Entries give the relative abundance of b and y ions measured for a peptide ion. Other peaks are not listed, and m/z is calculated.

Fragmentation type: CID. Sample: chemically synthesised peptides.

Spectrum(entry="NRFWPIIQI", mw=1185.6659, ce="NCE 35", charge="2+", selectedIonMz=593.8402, mz=np.array([260.1605,271.1513,351.1795,373.2445,407.7216,418.2197,464.2636,486.3286,528.2929,536.8187,583.3813,604.2991,701.3518,769.4607,814.4359,916.5291,927.5200,1055.5785]), height=np.array([149,14,6,107,23,31,336,9,999,4,415,490,11,27,252,22,484,36]), ion=["y2","b2","b5++","y3","b6++","b3","b7++","y4","b8++","y8++","y5","b4","b5","y6","b6","y7","b7","b8"])

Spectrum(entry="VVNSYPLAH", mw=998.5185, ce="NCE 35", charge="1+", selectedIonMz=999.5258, mz=np.array([313.1870,340.1979,400.2191,437.2507,563.2824,600.3140,660.3351,687.3461,773.4192,801.3890,844.4564,900.4574]), height=np.array([8,7,9,999,100,76,24,72,34,198,318,21]), ion=["b3","y3","b4","y4","b5","y5","b6","y6","b7","y7","b8","y8"])

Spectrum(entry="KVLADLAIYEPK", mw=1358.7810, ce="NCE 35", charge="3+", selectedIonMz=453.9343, mz=np.array([147.1128,171.1310,187.1077,228.1707,244.1656,264.1630,268.6394,320.7050,325.1814,341.2547,356.2236,360.7000,373.2082,412.7657,417.2420,474.7555,494.2973,510.2740,527.3188,536.2715,558.8186,566.8160,607.3450,616.3503,640.4028,649.3555,711.4399,720.3926,824.5240,833.4767,948.5037,987.5873,1116.6299]), height=np.array([3,1,2,2,38,1,64,75,519,11,563,217,70,360,25,2,89,10,109,999,55,33,3,10,397,581,647,94,54,1,1,1,1]), ion=["y1","b3++","y3++","b2","y2","b5++","y4++","b6++","y5++","b3","b7++","y6++","y3","b8++","y7++","y8++","b9++","y9++","b5","y4","b10++","y10++","b11++","y11++","b6","y5","b7","y6","b8","y7","y8","b9","b10"])

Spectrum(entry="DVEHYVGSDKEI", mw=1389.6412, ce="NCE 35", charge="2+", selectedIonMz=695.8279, mz=np.array([215.1026,261.1445,344.1452,372.1716,374.1978,389.2395,481.2041,501.7118,504.2664,524.2589,565.7593,588.7802,591.2985,630.2806,638.3144,644.2675,648.3199,743.3359,747.3883,800.3574,887.3893,910.4517,1002.4163,1047.5105,1130.5112,1176.5531,1259.5538,1275.6216]), height=np.array([13,13,8,5,2,67,124,8,27,132,37,77,36,999,133,254,225,348,159,84,70,191,290,95,200,34,6,1]), ion=["b2","y2","b3","b6++","y7++","y3","b4","b9++","y4","y9++","b10++","y10++","y5","b11++","y11++","b5","y6","b6","y7","b7","b8","y8","b9","y9","b10","y10","b11","y11"])

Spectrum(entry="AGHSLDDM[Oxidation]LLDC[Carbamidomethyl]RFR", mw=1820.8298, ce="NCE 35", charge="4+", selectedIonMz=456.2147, mz=np.array([129.0659,160.1010,175.1190,177.0820,213.4446,239.6479,251.7869,266.1248,289.4816,291.1375,319.6632,322.1874,327.1762,348.6510,353.1568,376.1880,377.1767,414.5304,422.1687,433.7187,466.2408,478.2885,478.7108,490.2607,490.5674,519.5781,535.2527,549.9133,563.7784,565.2643,581.2678,584.2715,592.7662,621.2919,638.3192,696.2947,735.3474,753.3461,778.8634,824.3663,843.3301,847.3929,956.4142]), height=np.array([4,2,18,4,19,8,2,23,18,44,991,17,36,117,26,177,254,267,323,999,45,21,136,667,667,41,65,23,318,103,178,107,456,95,10,77,4,3,4,4,72,2,21]), ion=["b2","y3+++","y1","b4++","y4+++","y3++","y5+++","b3","y6+++","b6++","y4++","y2","y7+++","b7++","b4","y8+++","y5++","y9+++","b8++","y6++","b5","y3","b9++","y7++","y11+++","y12+++","b10++","b14+++","y8++","y13+++","b6","y14+++","b11++","y9++","y4","b7","y11++","y5","y12++","b14++","b8","y13++","b9"])

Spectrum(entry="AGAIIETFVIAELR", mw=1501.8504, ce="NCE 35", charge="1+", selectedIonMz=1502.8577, mz=np.array([426.2711,488.2827,555.3137,601.3668,656.3614,700.4352,803.4298,847.5036,902.4982,948.5513,1015.5823,1077.5939,1086.6194,1190.6780,1215.6620,1303.7620,1328.7460,1374.7991,1431.8206]), height=np.array([22,107,75,160,155,182,116,164,225,999,86,93,96,76,30,70,23,187,35]), ion=["b5","y4","b6","y5","b7","y6","b8","y7","b9","y8","b10","y9","b11","y10","b12","y11","b13","y12","y13"])

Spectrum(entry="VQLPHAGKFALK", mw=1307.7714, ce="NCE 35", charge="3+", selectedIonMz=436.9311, mz=np.array([147.1128,166.1206,228.1343,239.6548,260.1969,288.1686,303.7023,323.6872,331.2340,332.2130,341.2183,352.1979,367.7316,416.2454,478.3024,484.7874,489.7796,525.2982,541.3295,575.3300,581.8402,605.3588,606.3973,646.3671,663.4188,703.3886,734.4559,831.4835,871.5148,968.5676,978.5519,1081.6517]), height=np.array([9,2,258,1,4,26,1,13,4,3,58,3,52,3,13,440,3,5,999,14,12,414,62,7,35,1,41,1,6,6,1,1]), ion=["y1","y3++","b2","y4++","y2","b5++","y5++","b6++","y3","y6++","b3","b7++","y7++","b8++","y4","y9++","b9++","b10++","y10++","b5","b11++","y11++","y5","b6","y6","b7","y7","b8","y8","y9","b9","y10"])